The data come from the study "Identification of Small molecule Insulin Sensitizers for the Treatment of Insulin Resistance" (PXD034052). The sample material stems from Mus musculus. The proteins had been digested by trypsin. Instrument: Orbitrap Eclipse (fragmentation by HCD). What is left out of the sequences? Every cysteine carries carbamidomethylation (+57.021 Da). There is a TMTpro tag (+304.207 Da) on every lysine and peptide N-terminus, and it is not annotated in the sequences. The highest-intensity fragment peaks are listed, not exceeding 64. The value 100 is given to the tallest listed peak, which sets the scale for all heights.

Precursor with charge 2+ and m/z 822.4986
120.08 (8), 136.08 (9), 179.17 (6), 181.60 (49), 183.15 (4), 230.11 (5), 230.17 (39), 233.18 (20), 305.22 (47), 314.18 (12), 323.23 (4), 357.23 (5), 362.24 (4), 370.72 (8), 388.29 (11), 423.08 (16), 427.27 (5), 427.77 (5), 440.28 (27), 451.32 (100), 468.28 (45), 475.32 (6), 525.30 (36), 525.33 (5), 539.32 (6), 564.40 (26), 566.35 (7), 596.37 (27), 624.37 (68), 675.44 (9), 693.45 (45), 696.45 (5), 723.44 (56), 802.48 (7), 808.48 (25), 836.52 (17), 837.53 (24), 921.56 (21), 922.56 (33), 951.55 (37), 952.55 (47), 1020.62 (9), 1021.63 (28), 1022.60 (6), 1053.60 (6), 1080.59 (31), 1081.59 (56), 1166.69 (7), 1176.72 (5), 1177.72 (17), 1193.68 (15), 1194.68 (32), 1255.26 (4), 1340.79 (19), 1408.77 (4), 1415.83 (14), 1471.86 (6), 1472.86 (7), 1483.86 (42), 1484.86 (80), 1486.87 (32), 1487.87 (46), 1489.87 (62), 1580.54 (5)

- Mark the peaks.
  imm. Y 136.08, tag ion 305.22, a(1)+ 440.28, y(1)+ 451.32, b(1)+ 468.28, b(2)+ 525.30, y(2)+ 564.40, a(3)+ 596.37, b(3)+ 624.37, y(3)-H2O+ 675.44, y(3)+ 693.45, b(4)+ 723.44, y(4)+ 808.48, b(5)+ 836.52, y(5)+ 921.56, b(6)+ 951.55, y(6)+ 1020.62, b(7)+ 1080.59, y(8)+ 1176.72, b(8)+ 1193.68

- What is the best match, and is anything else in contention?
  YGVVLDEIK
Posterior probability: 99%

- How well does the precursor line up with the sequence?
  The calculated m/z comes out at 822.4968, for an error of +2.2 ppm.

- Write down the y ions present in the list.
  y1, y2, y3, y4, y5, y6 and y8.